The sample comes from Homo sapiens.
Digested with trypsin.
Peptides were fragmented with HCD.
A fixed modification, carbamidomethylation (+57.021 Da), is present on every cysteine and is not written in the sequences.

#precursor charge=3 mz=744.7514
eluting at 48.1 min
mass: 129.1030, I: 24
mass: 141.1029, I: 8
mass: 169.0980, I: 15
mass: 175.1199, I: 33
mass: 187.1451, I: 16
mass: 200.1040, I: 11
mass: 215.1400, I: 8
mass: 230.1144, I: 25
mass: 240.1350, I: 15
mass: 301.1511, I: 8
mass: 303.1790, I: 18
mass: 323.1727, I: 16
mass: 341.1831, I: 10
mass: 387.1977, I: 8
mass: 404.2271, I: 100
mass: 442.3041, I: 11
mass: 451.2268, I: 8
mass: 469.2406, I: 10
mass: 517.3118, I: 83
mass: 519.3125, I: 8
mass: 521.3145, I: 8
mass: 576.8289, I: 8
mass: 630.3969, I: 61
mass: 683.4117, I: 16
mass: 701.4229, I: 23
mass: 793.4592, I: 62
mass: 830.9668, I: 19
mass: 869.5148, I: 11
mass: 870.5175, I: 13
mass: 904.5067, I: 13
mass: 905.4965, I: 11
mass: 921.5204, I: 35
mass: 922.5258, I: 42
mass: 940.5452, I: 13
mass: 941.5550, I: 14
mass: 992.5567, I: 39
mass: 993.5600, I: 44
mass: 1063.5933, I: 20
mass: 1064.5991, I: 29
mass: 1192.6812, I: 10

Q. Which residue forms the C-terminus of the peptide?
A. Arginine, written R.

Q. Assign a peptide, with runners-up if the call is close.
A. KVTITGTPAATQAAQYLITQR
Match confidence: 0.99

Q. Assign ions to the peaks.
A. 141.1029 -> int. PA-CO, 169.0980 -> int. PA, 175.1199 -> y1, 187.1451 -> int. TI-CO, 200.1040 -> int. QA, 215.1400 -> int. TI, 230.1144 -> int. TQ, 240.1350 -> int. PAA, 301.1511 -> int. ATQ, 303.1790 -> y2, 341.1831 -> int. TPAA, 387.1977 -> y3-NH3, 404.2271 -> y3, 442.3041 -> b4, 469.2406 -> int. PAATQ, 517.3118 -> y4, 630.3969 -> y5, 683.4117 -> b7-H2O, 701.4229 -> b7, 793.4592 -> y6, 869.5148 -> b9, 921.5204 -> y7, 940.5452 -> b10, 941.5550 -> b10 iso1, 992.5567 -> y8, 993.5600 -> y8 iso1, 1063.5933 -> y9

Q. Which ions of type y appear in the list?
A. y1, y2, y3, y4, y5, y6, y7, y8 and y9.

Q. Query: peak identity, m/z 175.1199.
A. m/z: 175.1199 | Ion: y1 | Description: the last residue (R), charge 1+